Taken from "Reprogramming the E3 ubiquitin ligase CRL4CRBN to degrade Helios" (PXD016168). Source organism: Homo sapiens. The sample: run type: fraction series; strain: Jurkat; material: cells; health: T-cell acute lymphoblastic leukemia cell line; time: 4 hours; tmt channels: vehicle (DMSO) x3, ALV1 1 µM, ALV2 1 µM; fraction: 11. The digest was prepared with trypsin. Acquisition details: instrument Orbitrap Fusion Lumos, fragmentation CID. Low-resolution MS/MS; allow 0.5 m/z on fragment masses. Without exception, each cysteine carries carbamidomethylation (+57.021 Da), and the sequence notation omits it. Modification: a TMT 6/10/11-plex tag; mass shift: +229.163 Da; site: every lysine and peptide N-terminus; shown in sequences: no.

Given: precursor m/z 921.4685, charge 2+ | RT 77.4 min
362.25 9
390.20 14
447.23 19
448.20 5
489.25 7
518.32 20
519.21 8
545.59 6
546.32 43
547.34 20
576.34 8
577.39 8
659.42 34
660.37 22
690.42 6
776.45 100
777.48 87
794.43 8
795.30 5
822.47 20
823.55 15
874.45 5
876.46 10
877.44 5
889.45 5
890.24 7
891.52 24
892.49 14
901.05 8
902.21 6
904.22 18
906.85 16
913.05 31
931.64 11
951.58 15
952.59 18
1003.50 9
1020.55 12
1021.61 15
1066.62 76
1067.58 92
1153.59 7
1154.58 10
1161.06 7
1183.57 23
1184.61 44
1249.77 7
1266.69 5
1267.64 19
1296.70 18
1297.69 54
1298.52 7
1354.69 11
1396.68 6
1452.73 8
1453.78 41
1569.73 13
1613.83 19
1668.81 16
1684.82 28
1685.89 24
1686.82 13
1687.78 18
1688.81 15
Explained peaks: y4 = 489.25 | y5 +S = 576.34 | y7 +SL = 776.45 | y8 +D = 891.52 | y9 +E = 1020.55 | y10 +Y = 1183.57 | y11 +L = 1296.70 | y13 +GV = 1452.73 | b1 +C = 390.20 | b2 +G = 447.23 | b3 +V = 546.32 | b4 +L = 659.42 | b5 +Y = 822.47 | b6 +E = 951.58 | b7 +D = 1066.62 | b8 +S = 1153.59 | b9 +L = 1266.69 | y8-17 = 874.45 | y9-17 = 1003.50 | a1 = 362.25 | a3 = 518.32 | a5 = 794.43 | b2 isotope = 448.20 | b3 isotope = 547.34 | y8 isotope = 892.49
Putative peptide: CGVLYEDSLSSQVR
Probability: 0.99
PTMs: only the fixed ones; Chemical formula: C75[13C]4H129N20[15N]O27S; Mass error: +1.8 ppm; Bond coverage: 10 of 13; Protein: Integral membrane protein 2C (ITM2C, Q9NQX7); Neutral mass: 1840.922 Da